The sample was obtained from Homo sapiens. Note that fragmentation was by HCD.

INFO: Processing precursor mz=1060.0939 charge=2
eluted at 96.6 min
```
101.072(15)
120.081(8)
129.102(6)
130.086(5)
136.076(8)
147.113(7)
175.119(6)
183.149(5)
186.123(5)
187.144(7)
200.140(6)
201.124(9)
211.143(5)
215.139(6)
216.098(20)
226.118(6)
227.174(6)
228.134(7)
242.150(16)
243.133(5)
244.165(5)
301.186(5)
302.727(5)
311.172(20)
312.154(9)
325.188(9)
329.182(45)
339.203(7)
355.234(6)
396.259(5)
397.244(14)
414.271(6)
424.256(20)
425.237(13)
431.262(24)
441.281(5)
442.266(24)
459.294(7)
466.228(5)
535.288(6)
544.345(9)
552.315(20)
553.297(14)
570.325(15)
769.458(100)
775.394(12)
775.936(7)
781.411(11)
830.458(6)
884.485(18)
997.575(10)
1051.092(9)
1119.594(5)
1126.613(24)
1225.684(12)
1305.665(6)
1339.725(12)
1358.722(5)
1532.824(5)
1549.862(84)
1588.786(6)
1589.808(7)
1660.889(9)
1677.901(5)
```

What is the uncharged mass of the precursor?
Taking the proton mass 1.00728 off the m/z and then multiplying by 2 gives 2118.173 Da.

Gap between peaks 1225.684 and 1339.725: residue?
The residue mass of asparagine (N) is 114.043, which matches the gap of 114.041.

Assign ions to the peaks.
147.113 y(1)+ | 431.262 y(4)+ | 544.345 y(5)+ | 769.458 y(7)+ | 884.485 y(8)+ | 997.575 y(9)+ | 1126.613 y(10)+ | 1225.684 y(11)+ | 1339.725 y(12)+ | 1549.862 y(14)+ | 216.098 b(2)+ | 329.182 b(3)+ | 442.266 b(4)+ | 570.325 b(5)+ | 129.102 y(1)-H2O+ | 130.086 y(1)-NH3+ | 1532.824 y(14)-NH3+ | 1660.889 y(15)-NH3+ | 830.458 y(15)-H2O++ | 311.172 b(3)-H2O+ | 312.154 b(3)-NH3+ | 424.256 b(4)-H2O+ | 425.237 b(4)-NH3+ | 552.315 b(5)-H2O+ | 553.297 b(5)-NH3+ | 101.072 a(1)+ | 301.186 a(3)+ | 414.271 a(4)+ | 1051.092 precursor-H2O++ | 183.149 PL-CO internal | 200.140 LN-CO internal | 201.124 SL internal | 211.143 PL internal | 215.139 EI-CO internal | 226.118 QP internal | 227.174 LL internal | 228.134 LN internal | 242.150 LQ internal | 243.133 EI internal | 325.188 PLN internal | 339.203 LQP internal | 355.234 LLQ internal

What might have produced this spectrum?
{"QSLLQPLNVEIDPQIGQVK": 0.99}

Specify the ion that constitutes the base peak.
Assignment for m/z 769.458: y(7)+, i.e. the last 7 residues (PQIGQVK), charge 1+.

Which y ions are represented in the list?
y1, y4, y5, y7, y8, y9, y10, y11, y12 and y14.